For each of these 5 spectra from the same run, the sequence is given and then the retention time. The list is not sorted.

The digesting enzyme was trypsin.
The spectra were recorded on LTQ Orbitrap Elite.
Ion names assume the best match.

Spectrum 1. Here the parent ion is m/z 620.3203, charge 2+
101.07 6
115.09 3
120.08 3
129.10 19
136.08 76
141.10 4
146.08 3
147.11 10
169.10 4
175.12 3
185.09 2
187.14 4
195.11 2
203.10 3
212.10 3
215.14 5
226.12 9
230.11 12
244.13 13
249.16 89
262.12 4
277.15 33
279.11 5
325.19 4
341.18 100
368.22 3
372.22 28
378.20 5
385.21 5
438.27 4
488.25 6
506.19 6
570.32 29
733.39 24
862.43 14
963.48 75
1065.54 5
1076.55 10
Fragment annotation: y1 (147.11) | y3 (372.22) | y5 (570.32) | y6 (733.39) | y7 (862.43) | y8 (963.48) | y9 (1076.55) | b2 (277.15) | b3 (378.20) | y1-18 (129.10) | a2 (249.16) | int(LT-28) (187.14) | int(LT) (215.14) | int(PQ) (226.12) | Q immonium (101.07) | Y immonium (136.08)
Top candidate: YLTQ[Deamidated]YPTPQK [90%]
Elution time: 42.8 minutes

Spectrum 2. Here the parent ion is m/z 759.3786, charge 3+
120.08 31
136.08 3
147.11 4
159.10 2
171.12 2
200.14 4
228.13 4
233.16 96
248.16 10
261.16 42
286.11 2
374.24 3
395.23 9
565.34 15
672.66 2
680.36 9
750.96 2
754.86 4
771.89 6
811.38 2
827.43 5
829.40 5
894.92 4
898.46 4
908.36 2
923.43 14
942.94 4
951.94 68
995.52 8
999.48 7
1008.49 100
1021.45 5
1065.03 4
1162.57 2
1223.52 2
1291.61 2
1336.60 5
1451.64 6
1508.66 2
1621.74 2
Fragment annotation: y1 (147.11) | y2 (248.16) | y3 (395.23) | y5 (565.34) | y6 (680.36) | y7 (827.43) | y8 (898.46) | y9 (995.52) | y13^2+ (771.89) | y14^2+ (829.40) | y15^2+ (894.92) | y16^2+ (923.43) | y17^2+ (951.94) | y18^2+ (1008.49) | y18^3+ (672.66) | y19^2+ (1065.03) | b2 (261.16) | b3 (374.24) | y17-18^2+ (942.94) | y18-18^2+ (999.48) | a2 (233.16) | int(LGG) (228.13) | F immonium (120.08) | Y immonium (136.08)
Top candidate: FILGGMDNNRYPAFN[Deamidated]GIFTK [99%]
Elution time: 107.1 minutes

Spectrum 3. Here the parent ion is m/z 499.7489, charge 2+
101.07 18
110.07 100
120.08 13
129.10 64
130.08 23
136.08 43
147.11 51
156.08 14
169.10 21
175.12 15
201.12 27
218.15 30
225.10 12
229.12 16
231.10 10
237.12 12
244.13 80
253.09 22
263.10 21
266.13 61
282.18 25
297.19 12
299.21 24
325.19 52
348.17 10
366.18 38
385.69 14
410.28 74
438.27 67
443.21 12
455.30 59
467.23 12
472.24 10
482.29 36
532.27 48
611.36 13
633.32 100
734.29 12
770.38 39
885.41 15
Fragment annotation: y1 (147.11) | y2 (218.15) | y5 (532.27) | y6 (633.32) | y7 (770.38) | y7^2+ (385.69) | y8 (885.41) | y8^2+ (443.21) | b2 (229.12) | b3 (366.18) | b4 (467.23) | y1-18 (129.10) | b3-18 (348.17) | a2 (201.12) | Q immonium (101.07) | H immonium (110.07)
Top candidate: IDHTGEQAK [99%]
Elution time: 27.5 minutes

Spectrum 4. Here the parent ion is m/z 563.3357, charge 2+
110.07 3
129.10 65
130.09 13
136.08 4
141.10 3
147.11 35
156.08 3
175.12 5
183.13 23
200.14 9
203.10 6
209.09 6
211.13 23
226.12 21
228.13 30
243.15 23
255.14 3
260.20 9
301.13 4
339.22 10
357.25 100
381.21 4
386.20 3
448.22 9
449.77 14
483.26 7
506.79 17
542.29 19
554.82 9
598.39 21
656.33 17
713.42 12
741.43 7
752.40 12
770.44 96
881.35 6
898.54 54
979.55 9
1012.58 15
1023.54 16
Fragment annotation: y1 (147.11) | y2 (260.20) | y3 (357.25) | y6 (598.39) | y7 (713.42) | y8 (770.44) | y9 (898.54) | y9^2+ (449.77) | y10 (1012.58) | y10^2+ (506.79) | b2 (228.13) | b7 (656.33) | b10 (979.55) | y1-18 (129.10) | b8-17 (752.40) | a2 (200.14) | p-17^2+ (554.82) | int(NK) (243.15)
Top candidate: INKGDAGIPIK [99%]
Elution time: 40.4 minutes

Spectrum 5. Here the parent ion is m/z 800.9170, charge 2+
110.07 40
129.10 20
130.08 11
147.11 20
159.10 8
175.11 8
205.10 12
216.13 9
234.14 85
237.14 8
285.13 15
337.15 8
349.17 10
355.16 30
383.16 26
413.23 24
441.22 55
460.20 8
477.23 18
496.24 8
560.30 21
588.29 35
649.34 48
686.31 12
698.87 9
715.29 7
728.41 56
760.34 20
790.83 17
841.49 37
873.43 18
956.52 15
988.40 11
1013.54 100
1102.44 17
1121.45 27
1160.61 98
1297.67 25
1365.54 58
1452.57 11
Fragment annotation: y7 (728.41) | y8 (841.49) | y9 (956.52) | y10 (1013.54) | y11 (1160.61) | y12 (1297.67) | y12^2+ (649.34) | y13^2+ (698.87) | b2 (205.10) | b4 (441.22) | b5 (588.29) | b7 (760.34) | b8 (873.43) | a4 (413.23) | a5 (560.30) | int(VH) (237.14) | int(HF) (285.13) | H immonium (110.07)
Top candidate: GFVHFGDLPGQTVAR [99%]
Elution time: 81.4 minutes